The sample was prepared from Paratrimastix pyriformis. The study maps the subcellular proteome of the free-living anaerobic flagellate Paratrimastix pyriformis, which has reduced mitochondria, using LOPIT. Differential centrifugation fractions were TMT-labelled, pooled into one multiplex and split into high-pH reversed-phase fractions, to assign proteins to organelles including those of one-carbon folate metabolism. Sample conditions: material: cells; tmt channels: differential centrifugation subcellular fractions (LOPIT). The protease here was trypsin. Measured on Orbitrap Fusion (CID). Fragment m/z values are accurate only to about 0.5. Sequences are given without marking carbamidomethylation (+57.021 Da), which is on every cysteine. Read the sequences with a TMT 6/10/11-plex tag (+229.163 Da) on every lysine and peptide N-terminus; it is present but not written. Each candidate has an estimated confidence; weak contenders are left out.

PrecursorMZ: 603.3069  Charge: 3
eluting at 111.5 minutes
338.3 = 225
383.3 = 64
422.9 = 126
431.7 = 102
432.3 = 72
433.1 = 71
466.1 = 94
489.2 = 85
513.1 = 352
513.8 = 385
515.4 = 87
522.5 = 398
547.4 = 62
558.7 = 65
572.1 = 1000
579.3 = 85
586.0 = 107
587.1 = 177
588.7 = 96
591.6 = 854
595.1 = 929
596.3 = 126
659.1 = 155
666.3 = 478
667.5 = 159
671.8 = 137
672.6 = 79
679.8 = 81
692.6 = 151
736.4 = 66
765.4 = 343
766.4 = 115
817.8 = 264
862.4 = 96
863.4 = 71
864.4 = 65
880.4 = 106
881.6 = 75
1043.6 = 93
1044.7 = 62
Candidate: YDALSTYVAEQYR
Probability correct: 0.99
Precursor error: -0.1 ppm
Share of listed intensity explained: 67%
Cleavages seen: 10 of 12
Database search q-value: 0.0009
Protein match: Narbonolide/10-deoxymethynolide synthase PikA1 (PAPYR_8948, A0ABQ8U9J5)
Position in protein: 9220-9232
Organism: Paratrimastix pyriformis
Precursor neutral mass: 1806.899 Da
Peptide ends: one end was not made by the enzyme
Order taken from the database: Y1-A3
Ion assignments: 338.3 = y2; 466.1 = y3; 595.1 = y4; 666.3 = y5; 765.4 = y6; 383.3 = y6^2; 515.4 = y8^2; 558.7 = y9^2; 579.3 = b3; 692.6 = b4; 880.4 = b6; 1043.6 = b7; 522.5 = b7^2; 572.1 = b8^2; 671.8 = b10^2; 817.8 = b12^2; 862.4 = b6-H2O; 431.7 = b6-H2O^2; 513.1 = b7-H2O^2; 667.5 = y5 isotope; 766.4 = y6 isotope; 881.6 = b6 isotope; 1044.7 = b7 isotope